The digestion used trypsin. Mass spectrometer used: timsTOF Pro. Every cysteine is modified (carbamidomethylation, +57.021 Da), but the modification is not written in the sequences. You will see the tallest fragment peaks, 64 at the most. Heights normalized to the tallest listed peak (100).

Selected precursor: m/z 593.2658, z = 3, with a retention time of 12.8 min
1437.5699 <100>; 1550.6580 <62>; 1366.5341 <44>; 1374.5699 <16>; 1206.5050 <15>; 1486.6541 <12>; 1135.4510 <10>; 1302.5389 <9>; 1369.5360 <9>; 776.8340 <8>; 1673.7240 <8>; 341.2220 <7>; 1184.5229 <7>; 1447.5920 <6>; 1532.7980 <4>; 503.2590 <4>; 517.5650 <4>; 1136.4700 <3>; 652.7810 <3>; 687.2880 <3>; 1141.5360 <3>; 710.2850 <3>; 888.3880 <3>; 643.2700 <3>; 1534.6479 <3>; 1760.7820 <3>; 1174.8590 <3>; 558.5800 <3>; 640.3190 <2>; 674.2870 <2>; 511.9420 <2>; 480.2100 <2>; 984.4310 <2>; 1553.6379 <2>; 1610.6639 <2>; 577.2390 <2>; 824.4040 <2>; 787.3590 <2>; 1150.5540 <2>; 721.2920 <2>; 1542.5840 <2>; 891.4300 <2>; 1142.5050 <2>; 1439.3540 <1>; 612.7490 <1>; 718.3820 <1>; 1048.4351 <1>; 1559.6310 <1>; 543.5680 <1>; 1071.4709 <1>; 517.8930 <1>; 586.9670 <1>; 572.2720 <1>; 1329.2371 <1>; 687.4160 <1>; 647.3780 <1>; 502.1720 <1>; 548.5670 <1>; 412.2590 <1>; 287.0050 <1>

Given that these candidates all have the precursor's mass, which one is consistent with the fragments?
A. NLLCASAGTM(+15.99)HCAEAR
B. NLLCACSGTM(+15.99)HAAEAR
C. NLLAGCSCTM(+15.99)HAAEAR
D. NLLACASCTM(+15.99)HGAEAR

D

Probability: 99%
Peak assignments: {"341.2220": "b(3)", "412.2590": "b(4)", "503.2590": "y(5)", "640.3190": "y(6)", "710.2850": "y(13)-18(2+)", "787.3590": "y(7)", "824.4040": "y(8)-64", "984.4310": "y(9)-64", "1048.4351": "y(9)", "1071.4709": "y(10)-64", "1142.5050": "y(11)-64", "1206.5050": "y(11)", "1302.5389": "y(12)-64", "1366.5341": "y(12)", "1437.5699": "y(13)", "1486.6541": "y(14)-64", "1550.6580": "y(14)"}